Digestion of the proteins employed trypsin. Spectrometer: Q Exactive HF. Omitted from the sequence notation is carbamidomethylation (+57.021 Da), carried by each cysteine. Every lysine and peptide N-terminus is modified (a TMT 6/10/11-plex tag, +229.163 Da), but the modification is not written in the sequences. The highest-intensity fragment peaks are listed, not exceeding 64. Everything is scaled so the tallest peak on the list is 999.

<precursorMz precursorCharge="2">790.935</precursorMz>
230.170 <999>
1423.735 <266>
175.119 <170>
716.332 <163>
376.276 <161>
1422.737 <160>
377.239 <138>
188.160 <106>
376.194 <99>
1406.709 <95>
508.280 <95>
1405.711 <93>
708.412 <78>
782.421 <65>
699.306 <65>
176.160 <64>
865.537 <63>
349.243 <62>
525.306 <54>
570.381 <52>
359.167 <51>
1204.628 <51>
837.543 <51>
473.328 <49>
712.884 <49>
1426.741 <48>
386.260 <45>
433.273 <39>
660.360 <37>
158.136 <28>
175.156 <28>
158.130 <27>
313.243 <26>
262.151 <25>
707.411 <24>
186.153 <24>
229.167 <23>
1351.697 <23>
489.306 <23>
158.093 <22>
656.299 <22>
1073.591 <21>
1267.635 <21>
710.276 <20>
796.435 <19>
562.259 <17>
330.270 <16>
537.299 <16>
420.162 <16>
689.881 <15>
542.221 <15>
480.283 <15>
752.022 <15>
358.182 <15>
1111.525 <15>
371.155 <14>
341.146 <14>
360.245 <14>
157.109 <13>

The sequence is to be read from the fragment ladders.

From precursor m/z 790.935 and charge 2+, the neutral mass comes to 1579.855 Da.

Start at 19.018 (water plus a proton) and follow the y series from the C-terminus:
y1 175.119: +156.101 = R
y2 262.151: +87.032 = S
y3 376.194: +114.043 = N
y 562.259: +186.065 = a gap that fits W, or A + D, or E + G (order open)
y 716.332: +154.073 = a gap that fits G + P (order open)
y 1073.591: +357.259 = K(+229.16)
y 1204.628: +131.037 = M
From the end of the y ladder to the whole peptide (MH+): 376.23 = F with the terminal +229.16

b series, N-terminal residue first, counted from a proton (1.007):
b1 377.239: +376.232 = F with the terminal +229.16
b2 508.280: +131.041 = M
b3 865.537: +357.257 = K(+229.16)

Partial sequence: FMK<gap 154.073><gap 186.065>NSR.

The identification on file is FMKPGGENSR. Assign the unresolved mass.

The gap of 154.073 is PG, calculated 154.074.
The gap of 186.065 is GE, calculated 186.064.
Whole peptide: calculated 1579.855 Da, measured 1579.855.

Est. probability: 99%
Assignments: 157.109: y1-H2O; 158.093: y1-NH3; 175.119: y1; 230.170: tag ion; 262.151: y2; 341.146: PGGE internal; 349.243: a1; 358.182: y3-H2O; 359.167: y3-NH3; 376.194: y3; 377.239: b1; 480.283: a2; 508.280: b2; 537.299: y8 2+; 542.221: PGGENS internal; 562.259: y5; 660.360: b8 2+; 699.306: y7-NH3; 716.332: y7; 782.421: precursor-NH3 2+; 837.543: a3; 865.537: b3; 1073.591: y8; 1204.628: y9